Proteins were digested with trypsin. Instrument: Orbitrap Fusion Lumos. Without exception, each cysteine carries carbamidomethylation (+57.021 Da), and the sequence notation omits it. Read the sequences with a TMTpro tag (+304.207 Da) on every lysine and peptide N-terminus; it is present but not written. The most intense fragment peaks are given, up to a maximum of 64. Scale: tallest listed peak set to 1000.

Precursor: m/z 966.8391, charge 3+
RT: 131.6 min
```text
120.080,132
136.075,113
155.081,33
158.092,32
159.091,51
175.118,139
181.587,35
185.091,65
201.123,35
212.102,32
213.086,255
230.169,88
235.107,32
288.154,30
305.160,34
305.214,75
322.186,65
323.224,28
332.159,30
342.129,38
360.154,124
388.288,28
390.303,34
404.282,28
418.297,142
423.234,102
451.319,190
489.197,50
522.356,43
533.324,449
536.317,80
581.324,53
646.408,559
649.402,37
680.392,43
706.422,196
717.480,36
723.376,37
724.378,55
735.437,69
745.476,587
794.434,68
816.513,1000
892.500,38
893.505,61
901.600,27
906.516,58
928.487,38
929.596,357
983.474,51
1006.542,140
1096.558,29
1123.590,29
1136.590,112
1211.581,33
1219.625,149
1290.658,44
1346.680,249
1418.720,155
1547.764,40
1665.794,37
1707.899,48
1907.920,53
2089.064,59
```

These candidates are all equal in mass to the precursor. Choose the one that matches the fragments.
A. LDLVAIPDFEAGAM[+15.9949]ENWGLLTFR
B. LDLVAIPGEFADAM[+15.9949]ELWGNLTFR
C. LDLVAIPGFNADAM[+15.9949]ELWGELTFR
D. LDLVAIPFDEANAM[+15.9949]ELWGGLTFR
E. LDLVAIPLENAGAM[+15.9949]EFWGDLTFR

Best fit: A
b and y ions with a match: 14 for A, 11 for B, 10 for C, 10 for D and 10 for E.

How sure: very high
Peak identities: 120.080 is immonium F, 158.092 is y1-NH3, 159.091 is immonium W, 175.118 is y1, 185.091 is internal-PD-CO, 213.086 is internal-PD, 305.160 is y2-NH3, 305.214 is intact tag, 322.186 is y2, 360.154 is internal-PDF, 390.303 is a1, 418.297 is b1, 423.234 is y3, 489.197 is internal-PDFE, 533.324 is b2, 536.317 is y4, 646.408 is b3, 649.402 is y5, 706.422 is y6, 717.480 is a4, 745.476 is b4, 816.513 is b5, 892.500 is y7, 901.600 is a6, 929.596 is b6, 1006.542 is y8, 1346.680 is y12-CH4SO